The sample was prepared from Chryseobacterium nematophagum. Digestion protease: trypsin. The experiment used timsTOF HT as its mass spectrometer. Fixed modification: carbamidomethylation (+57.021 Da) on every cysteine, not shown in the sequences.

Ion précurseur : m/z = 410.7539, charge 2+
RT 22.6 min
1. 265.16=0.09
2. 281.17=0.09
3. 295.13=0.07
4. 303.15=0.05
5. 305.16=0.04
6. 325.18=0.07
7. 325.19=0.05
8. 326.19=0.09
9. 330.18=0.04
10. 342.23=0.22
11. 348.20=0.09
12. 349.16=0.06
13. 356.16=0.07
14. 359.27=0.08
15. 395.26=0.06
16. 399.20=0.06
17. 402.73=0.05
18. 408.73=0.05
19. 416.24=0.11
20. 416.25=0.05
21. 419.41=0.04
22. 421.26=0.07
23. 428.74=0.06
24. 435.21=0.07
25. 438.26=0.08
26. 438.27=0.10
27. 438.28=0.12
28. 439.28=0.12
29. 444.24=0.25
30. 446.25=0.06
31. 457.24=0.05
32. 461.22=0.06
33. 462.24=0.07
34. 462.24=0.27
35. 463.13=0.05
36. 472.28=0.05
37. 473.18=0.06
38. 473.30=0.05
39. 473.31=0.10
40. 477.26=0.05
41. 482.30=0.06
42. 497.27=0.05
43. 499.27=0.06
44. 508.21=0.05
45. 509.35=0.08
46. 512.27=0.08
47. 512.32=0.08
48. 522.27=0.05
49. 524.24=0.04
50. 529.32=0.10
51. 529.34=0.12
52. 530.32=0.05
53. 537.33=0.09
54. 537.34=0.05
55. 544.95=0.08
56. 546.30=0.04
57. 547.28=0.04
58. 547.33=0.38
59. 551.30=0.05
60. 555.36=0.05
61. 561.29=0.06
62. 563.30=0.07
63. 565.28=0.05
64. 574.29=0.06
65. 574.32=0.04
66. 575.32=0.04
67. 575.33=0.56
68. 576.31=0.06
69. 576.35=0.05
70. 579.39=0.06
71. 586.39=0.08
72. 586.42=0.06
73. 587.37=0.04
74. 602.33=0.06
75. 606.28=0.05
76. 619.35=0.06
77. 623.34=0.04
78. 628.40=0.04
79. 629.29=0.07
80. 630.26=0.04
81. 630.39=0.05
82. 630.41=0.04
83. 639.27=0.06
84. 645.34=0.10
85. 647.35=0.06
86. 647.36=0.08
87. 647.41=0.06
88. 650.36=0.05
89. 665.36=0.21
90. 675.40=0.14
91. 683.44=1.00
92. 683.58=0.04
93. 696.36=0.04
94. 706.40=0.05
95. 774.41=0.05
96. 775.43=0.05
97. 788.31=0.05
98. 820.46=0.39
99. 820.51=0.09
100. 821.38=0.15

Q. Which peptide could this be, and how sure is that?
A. HPINLVK (confidence 0.95)

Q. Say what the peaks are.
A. 342.23 y6²⁺, 348.20 b3, 359.27 y3, 438.27 int. PINL, 444.24 b4-H2O, 462.24 b4, 473.31 y4, 537.34 int. PINLV, 547.33 a5, 575.33 b5, 586.39 y5, 683.44 y6

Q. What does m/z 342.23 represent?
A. m/z: 342.23 | Ion: y6²⁺ | Description: the last 6 residues (PINLVK), charge 2+

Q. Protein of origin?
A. Phenylalanine--tRNA ligase alpha subunit (pheS, A0A3M7TI50), residues 101 to 107.

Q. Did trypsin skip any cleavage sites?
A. Zero.